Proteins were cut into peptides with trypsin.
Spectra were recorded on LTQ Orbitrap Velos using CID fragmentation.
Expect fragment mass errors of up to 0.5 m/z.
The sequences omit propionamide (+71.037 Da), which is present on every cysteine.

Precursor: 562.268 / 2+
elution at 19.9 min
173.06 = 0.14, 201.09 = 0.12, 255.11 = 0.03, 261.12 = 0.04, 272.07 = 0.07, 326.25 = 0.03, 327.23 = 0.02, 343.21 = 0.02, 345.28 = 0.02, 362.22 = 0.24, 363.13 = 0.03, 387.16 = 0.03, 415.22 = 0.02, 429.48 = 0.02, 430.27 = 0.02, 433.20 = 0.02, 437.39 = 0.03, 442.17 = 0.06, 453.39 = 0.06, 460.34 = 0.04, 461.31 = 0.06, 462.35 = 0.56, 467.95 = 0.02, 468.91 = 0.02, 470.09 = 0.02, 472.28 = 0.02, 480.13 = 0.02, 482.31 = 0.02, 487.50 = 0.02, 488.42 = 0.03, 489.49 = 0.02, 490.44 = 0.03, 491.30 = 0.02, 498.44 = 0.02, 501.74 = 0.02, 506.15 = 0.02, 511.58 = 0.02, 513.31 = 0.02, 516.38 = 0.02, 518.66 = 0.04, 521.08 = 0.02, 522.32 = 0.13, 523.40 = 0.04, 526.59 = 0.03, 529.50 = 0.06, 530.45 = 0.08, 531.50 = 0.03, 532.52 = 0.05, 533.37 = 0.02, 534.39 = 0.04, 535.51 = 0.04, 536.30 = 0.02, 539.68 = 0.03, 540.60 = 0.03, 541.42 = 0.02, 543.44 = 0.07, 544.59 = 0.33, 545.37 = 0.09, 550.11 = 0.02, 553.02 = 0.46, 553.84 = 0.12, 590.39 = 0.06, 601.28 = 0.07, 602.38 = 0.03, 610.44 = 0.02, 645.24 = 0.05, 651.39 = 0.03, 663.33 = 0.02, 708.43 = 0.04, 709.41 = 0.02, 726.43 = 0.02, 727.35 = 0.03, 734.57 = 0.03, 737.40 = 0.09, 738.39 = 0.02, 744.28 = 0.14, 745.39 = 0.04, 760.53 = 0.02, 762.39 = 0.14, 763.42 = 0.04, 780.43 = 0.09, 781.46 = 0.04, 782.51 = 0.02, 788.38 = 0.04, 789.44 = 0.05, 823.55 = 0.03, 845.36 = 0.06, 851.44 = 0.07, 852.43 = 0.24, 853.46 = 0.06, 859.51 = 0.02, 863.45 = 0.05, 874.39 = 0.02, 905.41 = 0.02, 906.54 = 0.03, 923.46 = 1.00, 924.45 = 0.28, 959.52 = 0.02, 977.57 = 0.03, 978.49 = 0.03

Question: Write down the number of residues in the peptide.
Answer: It has 10 residues.

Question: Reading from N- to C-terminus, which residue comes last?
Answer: The residue is lysine (K).

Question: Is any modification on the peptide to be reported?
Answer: Yes, it carries oxidation on M5.

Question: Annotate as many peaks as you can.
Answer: y2 +NK = 261.12 | y3 +T = 362.22 | y4 +V = 461.31 | y5 +E = 590.39 | y6 +M(ox) = 737.40 | y7 +D = 852.43 | y8 +A = 923.46 | y8++ = 462.35 | b2 +SI = 201.09 | b4 +AD = 387.16 | b6 +M(ox)E = 663.33 | b7 +V = 762.39 | b8 +T = 863.45 | y8-H2O = 905.41 | b7-H2O = 744.28 | b8-H2O = 845.36 | a2 = 173.06 | parent-H2O++ = 553.02 | y3 M+1 = 363.13 | y6 M+1 = 738.39 | b7-H2O M+1 = 745.39 | b7 M+1 = 763.42 | y7 M+1 = 853.46 | y8 M+1 = 924.45

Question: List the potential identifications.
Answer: SIADM(ox)EVTNK (0.99)

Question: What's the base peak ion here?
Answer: You are looking at y8 at m/z 923.46, which corresponds to the last 8 residues (ADMEVTNK), charge 1+.

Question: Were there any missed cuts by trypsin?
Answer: No, none.

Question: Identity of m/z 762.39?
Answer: The annotation at m/z 762.39 is b7, which stands for the first 7 residues (SIADMEV), charge 1+.